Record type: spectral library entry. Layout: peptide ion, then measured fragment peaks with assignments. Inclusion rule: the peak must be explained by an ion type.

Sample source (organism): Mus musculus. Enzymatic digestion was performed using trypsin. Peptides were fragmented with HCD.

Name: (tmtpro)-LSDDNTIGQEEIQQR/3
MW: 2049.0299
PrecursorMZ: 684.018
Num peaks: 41
158.092 2 y1-NH3
175.119 12 y1
186.087 7 internal GQ
230.077 2 internal DN
240.098 2 internal QE-H2O
241.082 3 internal EE-H2O
258.108 2 internal QE
259.092 2 internal EE
286.151 3 y2-NH3
303.177 9 y2
305.214 2 whole tag
315.130 3 internal GQE
390.303 2 a1
414.209 4 y3-NH3
418.298 15 b1
431.236 14 y3
444.173 2 internal GQEE
456.731 3 y7-H2O^2+
487.320 2 b2-H2O
505.330 7 b2
544.320 14 y4
620.357 13 b3
673.362 21 y5
735.384 26 b4
784.394 3 y6-H2O
802.405 25 y6
821.432 2 a5
849.427 29 b5
912.452 2 y7-H2O
913.440 3 y7-NH3
922.479 6 a6
930.463 11 y7
932.464 28 b6-H2O
950.474 39 b6
969.473 3 y8-H2O
970.459 13 y8-NH3
987.484 100 y8
1045.547 3 b7-H2O
1063.558 8 b7
1100.568 13 y9
1120.581 4 b8
Match probability: 99%

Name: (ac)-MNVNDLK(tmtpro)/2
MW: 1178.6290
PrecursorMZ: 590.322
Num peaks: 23
146.063 27 a1
174.058 43 b1
186.124 29 internal NV-CO
214.119 12 internal NV
230.077 5 internal ND
288.101 71 b2
305.214 5 whole tag
328.162 4 internal NVN
329.145 6 internal VND
359.175 17 a3
387.169 17 b3
443.189 8 internal NVND
451.320 100 y1
564.404 45 y2
599.212 5 b5-NH3
616.238 4 b5
661.420 6 y3-H2O
679.431 36 y3
775.462 8 y4-H2O
776.447 19 y4-NH3
793.474 82 y4
875.517 4 y5-NH3
892.541 7 y5
Match probability: 99%

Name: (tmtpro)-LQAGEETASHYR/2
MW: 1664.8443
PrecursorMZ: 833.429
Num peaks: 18
175.119 54 y1
305.214 46 whole tag
338.181 13 y2
390.303 38 a1
418.298 100 b1
475.241 12 y3
546.356 60 b2
562.271 16 y4
617.394 25 b3
734.357 42 y6
803.458 19 b5
863.400 24 y7
932.498 18 b6
1049.462 29 y9
1120.500 30 y10
1231.542 34 y11-NH3
1232.536 37 y11-NH3 M+1
1248.557 35 y11
Match probability: 99%